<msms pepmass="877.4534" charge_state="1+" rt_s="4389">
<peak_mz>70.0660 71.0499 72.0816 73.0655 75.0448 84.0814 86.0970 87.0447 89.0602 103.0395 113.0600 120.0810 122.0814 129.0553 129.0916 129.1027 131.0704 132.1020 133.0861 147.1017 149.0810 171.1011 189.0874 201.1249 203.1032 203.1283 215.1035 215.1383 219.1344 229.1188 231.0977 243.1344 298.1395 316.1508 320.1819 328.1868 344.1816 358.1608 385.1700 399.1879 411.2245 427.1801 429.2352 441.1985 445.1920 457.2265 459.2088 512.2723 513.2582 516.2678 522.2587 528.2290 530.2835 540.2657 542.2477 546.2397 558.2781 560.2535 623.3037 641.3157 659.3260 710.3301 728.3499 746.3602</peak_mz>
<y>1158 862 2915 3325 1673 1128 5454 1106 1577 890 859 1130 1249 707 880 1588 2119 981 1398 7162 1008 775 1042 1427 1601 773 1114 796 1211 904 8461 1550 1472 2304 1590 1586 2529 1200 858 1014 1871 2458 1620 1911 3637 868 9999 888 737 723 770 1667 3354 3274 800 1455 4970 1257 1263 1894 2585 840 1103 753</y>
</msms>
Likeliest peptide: TEIDVTSL, 99%
Formula: C37H64N8O16
Calculated mass: 876.4440 Da
Error: +2.4 ppm
Explained intensity: 58%
Species: Homo sapiens
Residues whose order the peaks leave open: T1-E2
Peaks accounted for:
* 132.1020 = y1
* 219.1344 = y2
* 320.1819 = y3
* 231.0977 = b2
* 344.1816 = b3
* 459.2088 = b4
* 558.2781 = b5
* 659.3260 = b6
* 746.3602 = b7
* 201.1249 = y2-H2O
* 516.2678 = y5-H2O
* 441.1985 = b4-H2O
* 540.2657 = b5-H2O
* 641.3157 = b6-H2O
* 728.3499 = b7-H2O
* 203.1032 = a2
* 530.2835 = a5
* 189.0874 = int TS
* 215.1035 = int DV
* 215.1383 = int EI-CO
* 229.1188 = int ID
* 243.1344 = int EI
* 298.1395 = int DVT-H2O
* 316.1508 = int DVT
* 328.1868 = int IDV
* 358.1608 = int EID
* 429.2352 = int IDVT
* 457.2265 = int EIDV
* 72.0816 = imm. V
* 86.0970 = imm. L/I

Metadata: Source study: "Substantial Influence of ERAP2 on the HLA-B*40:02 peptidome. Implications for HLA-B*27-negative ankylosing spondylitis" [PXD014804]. Organism: Homo sapiens. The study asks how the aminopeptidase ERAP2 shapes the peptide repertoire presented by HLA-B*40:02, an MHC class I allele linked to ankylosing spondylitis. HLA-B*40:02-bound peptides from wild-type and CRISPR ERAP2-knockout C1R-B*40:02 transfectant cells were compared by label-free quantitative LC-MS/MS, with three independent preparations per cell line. Experimental condition: strain: HMy2.C1R transfected with HLA-B*40:02; material: B lymphoblastoid cells; extract: HLA class I-bound peptides (W6/32 immunoaffinity, acid elution). Peptides analyzed as is, no protease digest. Acquired on Q Exactive with HCD.